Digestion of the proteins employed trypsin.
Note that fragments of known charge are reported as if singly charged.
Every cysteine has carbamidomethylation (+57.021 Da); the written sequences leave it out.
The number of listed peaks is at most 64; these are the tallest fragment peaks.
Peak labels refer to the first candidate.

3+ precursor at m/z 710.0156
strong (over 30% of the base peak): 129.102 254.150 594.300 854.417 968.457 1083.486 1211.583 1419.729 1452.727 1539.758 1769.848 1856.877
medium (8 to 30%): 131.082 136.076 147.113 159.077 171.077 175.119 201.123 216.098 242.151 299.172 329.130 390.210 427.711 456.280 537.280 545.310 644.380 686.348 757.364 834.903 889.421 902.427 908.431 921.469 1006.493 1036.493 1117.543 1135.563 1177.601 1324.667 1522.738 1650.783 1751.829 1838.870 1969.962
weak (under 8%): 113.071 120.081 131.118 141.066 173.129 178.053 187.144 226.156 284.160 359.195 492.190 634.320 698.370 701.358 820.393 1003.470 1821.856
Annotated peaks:
m/z 175.119: y1 +R
m/z 390.210: y3 +NT
m/z 537.280: y4 +F
m/z 594.300: y5 +G
m/z 757.364: y6 +Y
m/z 854.417: y7 +P
m/z 427.711: y7++
m/z 968.457: y8 +N
m/z 1083.486: y9 +D
m/z 1211.583: y10 +K
m/z 1324.667: y11 +L
m/z 1452.727: y13 +GA
m/z 1539.758: y14 +S
m/z 834.903: y15++ +E
m/z 1769.848: y16 +T
m/z 1856.877: y17 +S
m/z 1969.962: y18 +L
m/z 159.077: b2 +GT
m/z 359.195: b4 +LS
m/z 686.348: b14++
m/z 1522.738: y14-NH3
m/z 1650.783: y15-H2O
m/z 1751.829: y16-H2O
m/z 1838.870: y17-H2O
m/z 141.066: b2-H2O
m/z 254.150: b3-H2O
m/z 131.082: a2
m/z 173.129: LS-CO internal
m/z 201.123: LS internal
m/z 216.098: NT internal
m/z 242.151: GAL internal
m/z 120.081: imm. F
m/z 136.076: imm. Y
Assignment: GTLSTESGALKDNPYGFNTR
Probability: 0.99
Not ruled out: nothing close
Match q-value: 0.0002